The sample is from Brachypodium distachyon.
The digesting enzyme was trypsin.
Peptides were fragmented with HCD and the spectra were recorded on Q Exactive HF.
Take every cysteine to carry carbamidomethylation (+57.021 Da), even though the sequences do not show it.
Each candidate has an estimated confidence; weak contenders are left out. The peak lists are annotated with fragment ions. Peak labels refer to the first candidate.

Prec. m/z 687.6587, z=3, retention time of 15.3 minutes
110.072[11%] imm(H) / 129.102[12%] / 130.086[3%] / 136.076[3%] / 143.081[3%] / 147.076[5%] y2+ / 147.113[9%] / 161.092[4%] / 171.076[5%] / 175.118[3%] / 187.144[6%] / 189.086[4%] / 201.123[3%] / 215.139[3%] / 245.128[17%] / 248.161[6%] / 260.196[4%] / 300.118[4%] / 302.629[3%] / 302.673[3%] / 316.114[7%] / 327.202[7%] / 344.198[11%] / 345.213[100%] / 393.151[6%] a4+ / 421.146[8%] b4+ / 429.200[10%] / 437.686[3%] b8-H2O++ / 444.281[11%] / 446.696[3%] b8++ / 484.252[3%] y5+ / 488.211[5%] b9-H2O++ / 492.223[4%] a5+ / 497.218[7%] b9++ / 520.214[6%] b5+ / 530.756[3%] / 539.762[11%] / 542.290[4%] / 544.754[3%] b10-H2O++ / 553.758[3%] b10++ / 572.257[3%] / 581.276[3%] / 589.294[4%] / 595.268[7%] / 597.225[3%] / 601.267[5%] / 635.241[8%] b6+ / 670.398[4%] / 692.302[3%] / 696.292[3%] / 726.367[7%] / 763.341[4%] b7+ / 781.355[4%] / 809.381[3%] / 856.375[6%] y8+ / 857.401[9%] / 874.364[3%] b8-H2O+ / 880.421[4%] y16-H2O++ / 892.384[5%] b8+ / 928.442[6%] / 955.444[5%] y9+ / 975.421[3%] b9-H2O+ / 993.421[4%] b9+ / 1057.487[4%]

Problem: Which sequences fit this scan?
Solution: (pyro)-QDGHVDKETIVDQEHSLAG (secure)

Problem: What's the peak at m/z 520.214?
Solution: mz=520.214; ion=b5+; description=the first 5 residues (QDGHV), charge 1+

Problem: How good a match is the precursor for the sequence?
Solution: Error in ppm: +4.7 (calculated m/z 687.6555).